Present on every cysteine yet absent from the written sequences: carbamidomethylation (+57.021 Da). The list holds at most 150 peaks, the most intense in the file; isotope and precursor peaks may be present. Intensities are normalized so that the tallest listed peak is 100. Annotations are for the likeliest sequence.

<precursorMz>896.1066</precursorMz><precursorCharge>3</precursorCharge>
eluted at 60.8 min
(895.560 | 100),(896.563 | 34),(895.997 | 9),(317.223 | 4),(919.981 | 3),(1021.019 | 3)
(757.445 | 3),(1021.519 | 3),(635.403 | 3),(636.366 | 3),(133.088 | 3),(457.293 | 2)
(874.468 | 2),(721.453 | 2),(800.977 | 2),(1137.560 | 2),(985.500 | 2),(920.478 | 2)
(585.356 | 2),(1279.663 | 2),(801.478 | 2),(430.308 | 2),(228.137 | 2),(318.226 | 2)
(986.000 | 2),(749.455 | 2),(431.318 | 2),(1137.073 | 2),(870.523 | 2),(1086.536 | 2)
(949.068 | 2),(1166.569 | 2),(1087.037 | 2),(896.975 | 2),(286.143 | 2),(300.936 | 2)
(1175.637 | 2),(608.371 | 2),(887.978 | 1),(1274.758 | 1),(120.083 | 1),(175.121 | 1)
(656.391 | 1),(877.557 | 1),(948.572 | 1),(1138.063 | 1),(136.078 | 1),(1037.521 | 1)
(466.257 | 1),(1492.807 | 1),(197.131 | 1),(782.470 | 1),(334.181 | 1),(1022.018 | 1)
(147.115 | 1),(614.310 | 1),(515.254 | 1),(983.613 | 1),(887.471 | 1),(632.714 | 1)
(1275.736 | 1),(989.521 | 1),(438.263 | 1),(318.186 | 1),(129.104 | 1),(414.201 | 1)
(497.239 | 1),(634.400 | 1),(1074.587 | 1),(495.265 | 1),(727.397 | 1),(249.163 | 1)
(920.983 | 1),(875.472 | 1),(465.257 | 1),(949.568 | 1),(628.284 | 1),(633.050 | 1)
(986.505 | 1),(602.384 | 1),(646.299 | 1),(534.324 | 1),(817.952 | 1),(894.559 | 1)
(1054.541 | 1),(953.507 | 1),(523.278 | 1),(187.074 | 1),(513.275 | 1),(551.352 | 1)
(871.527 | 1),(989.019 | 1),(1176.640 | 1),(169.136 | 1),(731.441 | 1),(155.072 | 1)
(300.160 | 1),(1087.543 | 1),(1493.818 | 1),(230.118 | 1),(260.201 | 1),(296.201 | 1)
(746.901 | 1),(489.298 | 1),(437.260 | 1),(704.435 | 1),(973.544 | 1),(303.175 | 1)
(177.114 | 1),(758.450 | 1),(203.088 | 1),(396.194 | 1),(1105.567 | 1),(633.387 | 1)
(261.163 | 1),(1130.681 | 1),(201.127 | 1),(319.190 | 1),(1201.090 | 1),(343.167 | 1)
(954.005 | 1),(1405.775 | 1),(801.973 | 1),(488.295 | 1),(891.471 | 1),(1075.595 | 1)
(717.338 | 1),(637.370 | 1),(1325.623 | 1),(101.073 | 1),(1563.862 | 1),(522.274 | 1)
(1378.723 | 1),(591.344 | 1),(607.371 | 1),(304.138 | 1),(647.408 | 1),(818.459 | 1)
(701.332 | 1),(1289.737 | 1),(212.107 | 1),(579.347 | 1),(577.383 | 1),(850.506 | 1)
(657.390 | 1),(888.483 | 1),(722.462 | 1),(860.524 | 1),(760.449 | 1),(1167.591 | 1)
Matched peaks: 101.073 imm. Q; 120.083 imm. F; 175.121 y1; 187.074 b2; 212.107 AAS-H2O internal; 230.118 AAS internal; 286.143 b3; 304.138 TMA internal; 343.167 DVQ internal; 396.194 b4-H2O; 414.201 b4; 457.293 y4; 497.239 b5-H2O; 515.254 b5; 585.356 y6; 628.284 b6-H2O; 646.299 b6; 656.391 y7; 657.390 y7+i; 717.338 b7; 746.901 y15^2; 757.445 y8; 758.450 y8+i; 817.952 y17^2; 818.459 y17^2+i; 870.523 y9; 871.527 y9+i; 887.978 y19-CH4SO^2; 888.483 y19-CH4SO^2+i; 891.471 y18^2; 919.981 y19^2; 920.478 y19^2+i; 920.983 y19^2+2i; 983.613 y10; 985.500 y20^2; 986.000 y20^2+i; 986.505 y20^2+2i; 989.019 y21-CH4SO^2; 989.521 y21-CH4SO^2+i; 1021.019 y21^2; 1021.519 y21^2+i; 1022.018 y21^2+2i; 1054.541 y22-CH4SO^2; 1086.536 y22^2; 1087.037 y22^2+i; 1087.543 y22^2+2i; 1130.681 y11; 1137.073 y23^2; 1201.090 y24^2; 1274.758 y13; 1405.775 y14; 1492.807 y15; 1493.818 y15+i; 1563.862 y16
Best candidate: ADVQTMAMGM[Oxidation]AASMGSFLLTAGAPGKR
Certainty: strong, 90%
PTMs: oxidation on M10
Calculated monoisotopic mass: 2685.2747 Da
Precursor mass error: +8.7 ppm
Matched intensity: 21%
Source protein: ATP-dependent Clp protease proteolytic subunit (clpP, A0A1D2LGV8)
Precursor neutral mass: 2685.298 Da
Probably co-isolated: EGLNVLEYFISSHGAR, charge 2, m/z 896.47; its peaks: 300.160 b3; 513.275 b5; 614.310 y6; 727.397 y7; 874.468 y8; 1166.569 y10; 1279.663 y11; 1378.723 y12

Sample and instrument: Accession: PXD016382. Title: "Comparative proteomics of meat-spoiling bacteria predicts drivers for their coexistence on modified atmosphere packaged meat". Sample conditions: material: bacterial cells; medium: meat simulation medium; time: exponential growth phase. Digestion of the proteins employed trypsin. How were the spectra acquired? On Q Exactive HF-X, using HCD.